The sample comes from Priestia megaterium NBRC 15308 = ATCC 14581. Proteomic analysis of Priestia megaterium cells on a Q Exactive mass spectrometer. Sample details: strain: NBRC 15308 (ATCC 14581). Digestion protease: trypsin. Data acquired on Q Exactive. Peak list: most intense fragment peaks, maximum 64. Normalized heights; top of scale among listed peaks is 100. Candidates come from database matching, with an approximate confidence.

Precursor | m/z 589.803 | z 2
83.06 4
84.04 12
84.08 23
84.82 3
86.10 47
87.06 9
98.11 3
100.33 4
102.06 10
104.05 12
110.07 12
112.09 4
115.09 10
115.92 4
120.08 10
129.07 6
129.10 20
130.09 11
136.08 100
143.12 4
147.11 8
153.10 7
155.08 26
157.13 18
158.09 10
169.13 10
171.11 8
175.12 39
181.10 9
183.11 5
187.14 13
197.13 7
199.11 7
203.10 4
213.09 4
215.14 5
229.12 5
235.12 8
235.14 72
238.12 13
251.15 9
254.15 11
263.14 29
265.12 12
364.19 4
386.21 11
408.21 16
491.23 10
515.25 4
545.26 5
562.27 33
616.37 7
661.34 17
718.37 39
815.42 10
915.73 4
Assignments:
* 175.12 = y1 +R
* 491.23 = y4 +NVC
* 562.27 = y5 +A
* 661.34 = y6 +V
* 718.37 = y7 +G
* 815.42 = y8 +P
* 408.21 = y8(2+)
* 263.14 = b2 +VY
* 364.19 = b3 +T
* 158.09 = y1-NH3
* 235.14 = a2
* 143.12 = int. VA-CO
* 155.08 = int. PG
* 171.11 = int. VA
* 181.10 = int. TP-H2O
* 199.11 = int. TP
* 254.15 = int. PGV
* 265.12 = int. YT
* 87.06 = imm. N
* 112.09 = imm. R-NH3
* 136.08 = imm. Y
Peptide candidates:
1. VYTPGVANVCR (confidence 0.99)
From protein: ACT domain protein (BG04_4384, A0A0B6APR9) | Organism: Priestia megaterium | Neutral mass: 1177.591 Da